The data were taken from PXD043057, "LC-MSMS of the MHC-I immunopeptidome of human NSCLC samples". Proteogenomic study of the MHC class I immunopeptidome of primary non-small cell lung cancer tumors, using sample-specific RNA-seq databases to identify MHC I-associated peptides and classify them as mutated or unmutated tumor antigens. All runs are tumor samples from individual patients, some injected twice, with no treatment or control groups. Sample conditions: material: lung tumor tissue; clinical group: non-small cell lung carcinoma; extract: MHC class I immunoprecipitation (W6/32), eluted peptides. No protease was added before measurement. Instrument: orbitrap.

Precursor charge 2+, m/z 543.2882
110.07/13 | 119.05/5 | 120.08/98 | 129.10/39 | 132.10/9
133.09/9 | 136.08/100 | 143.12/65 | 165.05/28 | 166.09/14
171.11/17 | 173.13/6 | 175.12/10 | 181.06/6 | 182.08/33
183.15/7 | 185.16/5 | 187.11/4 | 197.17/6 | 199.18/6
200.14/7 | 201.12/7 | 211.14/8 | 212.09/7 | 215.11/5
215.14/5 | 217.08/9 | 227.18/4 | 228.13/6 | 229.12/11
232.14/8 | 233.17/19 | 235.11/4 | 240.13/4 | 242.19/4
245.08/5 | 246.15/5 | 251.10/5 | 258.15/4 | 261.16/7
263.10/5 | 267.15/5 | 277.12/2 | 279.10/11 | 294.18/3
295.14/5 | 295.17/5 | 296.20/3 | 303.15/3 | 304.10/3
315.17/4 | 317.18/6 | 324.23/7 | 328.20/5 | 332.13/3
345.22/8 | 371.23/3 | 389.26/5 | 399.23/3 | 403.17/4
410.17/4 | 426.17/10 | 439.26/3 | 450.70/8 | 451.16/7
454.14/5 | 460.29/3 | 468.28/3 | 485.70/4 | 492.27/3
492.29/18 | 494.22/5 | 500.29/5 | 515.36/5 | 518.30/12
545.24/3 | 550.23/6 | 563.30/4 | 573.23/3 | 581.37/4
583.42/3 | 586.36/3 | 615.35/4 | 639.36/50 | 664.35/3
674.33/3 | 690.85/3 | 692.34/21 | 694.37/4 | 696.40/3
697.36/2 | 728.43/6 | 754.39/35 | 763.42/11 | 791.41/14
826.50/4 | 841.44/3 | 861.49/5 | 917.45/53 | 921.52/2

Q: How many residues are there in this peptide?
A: The peptide is 9 residues long.

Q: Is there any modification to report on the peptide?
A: No, none.

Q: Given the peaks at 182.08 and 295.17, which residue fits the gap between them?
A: The gap amounts to 113.09; the matching residue is leucine or isoleucine (L/I) at residue mass 113.08.

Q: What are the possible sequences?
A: KLFACEVLY
How sure: high

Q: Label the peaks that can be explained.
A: {"y1 +Y": 182.08, "y2 +L": 295.17, "b2 +KL": 242.19, "b3 +F": 389.26, "b4 +A": 460.29, "b5 +C": 563.30, "b6 +E": 692.34, "b7 +V": 791.41, "b6-H2O": 674.33, "a6": 664.35, "a7": 763.42, "internal ACE": 304.10, "internal CEV": 332.13, "internal ACEV": 403.17, "internal FACE": 451.16, "imm(F)": 120.08, "imm(Y)": 136.08}
Likely co-fragmented peptide: AVYDFFIGR (2+, m/z 544.28): b2 171.11, y1 175.12, y2 232.14, y3 345.22, y4 492.29, y5 639.36, y6 754.39, y7 917.45